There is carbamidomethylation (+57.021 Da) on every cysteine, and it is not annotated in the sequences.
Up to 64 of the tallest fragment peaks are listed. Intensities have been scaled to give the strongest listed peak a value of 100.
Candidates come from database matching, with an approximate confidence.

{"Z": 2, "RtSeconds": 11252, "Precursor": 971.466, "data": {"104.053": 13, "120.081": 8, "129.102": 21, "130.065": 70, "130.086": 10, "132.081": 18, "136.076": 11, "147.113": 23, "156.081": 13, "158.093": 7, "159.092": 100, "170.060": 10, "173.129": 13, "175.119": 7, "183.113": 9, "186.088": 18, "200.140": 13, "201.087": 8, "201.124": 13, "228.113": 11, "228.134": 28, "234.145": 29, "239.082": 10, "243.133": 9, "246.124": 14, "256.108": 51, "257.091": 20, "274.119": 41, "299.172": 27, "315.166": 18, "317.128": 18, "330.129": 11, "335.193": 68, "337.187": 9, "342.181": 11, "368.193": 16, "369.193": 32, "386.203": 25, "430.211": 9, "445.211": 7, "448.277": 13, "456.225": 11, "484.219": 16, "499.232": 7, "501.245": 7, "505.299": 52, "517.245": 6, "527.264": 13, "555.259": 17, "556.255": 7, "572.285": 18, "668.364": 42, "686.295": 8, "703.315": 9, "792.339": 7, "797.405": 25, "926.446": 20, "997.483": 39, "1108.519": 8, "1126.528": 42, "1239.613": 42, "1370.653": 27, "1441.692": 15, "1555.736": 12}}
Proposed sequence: WSLNAMLEAEEYGITSK (99%)
Chemical formula: C86H132N20O29S
Matched intensity: 80%
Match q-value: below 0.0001
Taxon: Bordetella bronchiseptica
Order not shown by the fragments: W1-S2
Fragment ions:
104.053 immonium M
129.102 y1-H2O
130.086 y1-NH3
136.076 immonium Y
147.113 y1
158.093 int(NA-CO)
159.092 immonium W
173.129 int(SL-CO)
183.113 int(SL-H2O)
186.088 int(NA)
200.140 int(LN-CO)
201.087 int(EA)
201.124 int(SL)
228.134 int(LN)
234.145 y2
243.133 int(LE)
246.124 a2
256.108 b2-H2O
274.119 b2
299.172 int(LNA)
315.166 int(SLN)
317.128 int(NAM)
330.129 int(EAE)
335.193 y3
369.193 b3-H2O
386.203 int(SLNA)
430.211 int(LNAM)
445.211 int(AMLE)
448.277 y4
484.219 b4-NH3
501.245 b4
505.299 y5
555.259 b5-NH3
572.285 b5
668.364 y6
686.295 b6-NH3
797.405 y7
926.446 y8
997.483 y9
1108.519 y10-H2O
1126.528 y10
1239.613 y11
1370.653 y12
1441.692 y13
1555.736 y14

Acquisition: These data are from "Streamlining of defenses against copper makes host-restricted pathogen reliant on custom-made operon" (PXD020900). Taxonomy: Bordetella bronchiseptica. Experimental condition: material: cells; medium: Stainer-Scholte medium. enzyme=trypsin. Spectra from Q Exactive.